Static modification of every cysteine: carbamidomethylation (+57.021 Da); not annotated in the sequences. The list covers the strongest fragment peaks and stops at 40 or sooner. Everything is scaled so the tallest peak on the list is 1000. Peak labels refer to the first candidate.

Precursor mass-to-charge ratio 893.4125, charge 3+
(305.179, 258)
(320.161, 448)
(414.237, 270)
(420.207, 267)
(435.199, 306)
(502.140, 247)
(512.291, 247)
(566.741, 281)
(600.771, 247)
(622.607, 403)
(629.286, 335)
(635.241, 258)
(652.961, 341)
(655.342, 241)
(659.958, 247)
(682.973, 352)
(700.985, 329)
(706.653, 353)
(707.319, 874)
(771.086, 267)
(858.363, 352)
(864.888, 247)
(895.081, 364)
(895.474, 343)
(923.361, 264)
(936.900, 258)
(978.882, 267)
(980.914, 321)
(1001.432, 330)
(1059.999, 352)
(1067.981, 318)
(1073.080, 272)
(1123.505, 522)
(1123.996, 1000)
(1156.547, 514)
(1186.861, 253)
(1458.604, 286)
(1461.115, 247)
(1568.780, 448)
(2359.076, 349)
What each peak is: 320.161 (y3), 1123.505 (b23(2+)), 2359.076 (b24)
Possible sequences:
1. ISSIQATTAAGSGHPTSCCSAAEIMAV [0.45]
2. other [0.55]
Neutral mass: 2677.216 Da

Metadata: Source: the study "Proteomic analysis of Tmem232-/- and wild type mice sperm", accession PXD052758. Material from Mus musculus was analysed. Digestion of the proteins employed trypsin. The spectra were recorded on timsTOF Pro. Where isotope peaks gave a fragment's charge, it was converted to its singly charged m/z.